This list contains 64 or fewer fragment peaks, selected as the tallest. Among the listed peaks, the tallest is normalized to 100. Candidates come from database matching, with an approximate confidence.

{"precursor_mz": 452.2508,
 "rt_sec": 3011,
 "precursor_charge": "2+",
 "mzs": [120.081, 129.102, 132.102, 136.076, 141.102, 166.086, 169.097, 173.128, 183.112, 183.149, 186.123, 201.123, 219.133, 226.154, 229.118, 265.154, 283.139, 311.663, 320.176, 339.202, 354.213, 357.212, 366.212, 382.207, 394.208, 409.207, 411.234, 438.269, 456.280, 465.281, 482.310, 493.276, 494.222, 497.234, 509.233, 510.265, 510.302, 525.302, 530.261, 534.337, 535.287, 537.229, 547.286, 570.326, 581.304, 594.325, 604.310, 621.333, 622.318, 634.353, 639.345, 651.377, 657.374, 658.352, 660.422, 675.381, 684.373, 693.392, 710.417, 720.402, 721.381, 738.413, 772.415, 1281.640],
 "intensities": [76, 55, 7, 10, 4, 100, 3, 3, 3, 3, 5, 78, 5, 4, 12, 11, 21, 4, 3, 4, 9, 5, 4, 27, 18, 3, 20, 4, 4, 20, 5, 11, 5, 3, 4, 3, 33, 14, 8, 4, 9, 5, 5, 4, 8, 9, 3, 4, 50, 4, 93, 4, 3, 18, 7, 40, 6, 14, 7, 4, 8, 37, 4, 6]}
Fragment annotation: y_1+ +F (166.086); y_2+ +V (265.154); y_5+ +PAN (547.286); y_6+ +K (675.381); b_2+ +DL (229.118); b_3+ +K (357.212); b_5+ +PA (525.302); b_6+ +N (639.345); b_6++ (320.176); b_7+ +V (738.413); y_5-NH3+ (530.261); y_6-NH3+ (658.352); b_3-H2O+ (339.202); b_6-H2O+ (621.333); b_6-NH3+ (622.318); b_6-NH3++ (311.663); b_7-H2O+ (720.402); b_7-NH3+ (721.381); a_2+ (201.123); a_7+ (710.417); int. PA-CO (141.102); int. PA (169.097); int. KP (226.154); int. PAN (283.139); int. PANV (382.207); int. KPAN (411.234); immonium F (120.081)
Assignment: DLKPANVF
How sure: 0.50
Next best: DIKPANVF, 0.50
Leucine and isoleucine cannot be told apart here.

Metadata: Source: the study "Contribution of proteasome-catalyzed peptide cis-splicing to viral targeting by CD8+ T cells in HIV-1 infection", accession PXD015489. The biological source of the sample is Homo sapiens. Sample details: strain: C8166; material: T cell line cells; treatment: uninfected; extract: HLA class I-bound peptides (W6/32 immunoprecipitation). Note that the peptides were measured with no protease digestion. The experiment used Orbitrap Fusion Lumos as its mass spectrometer.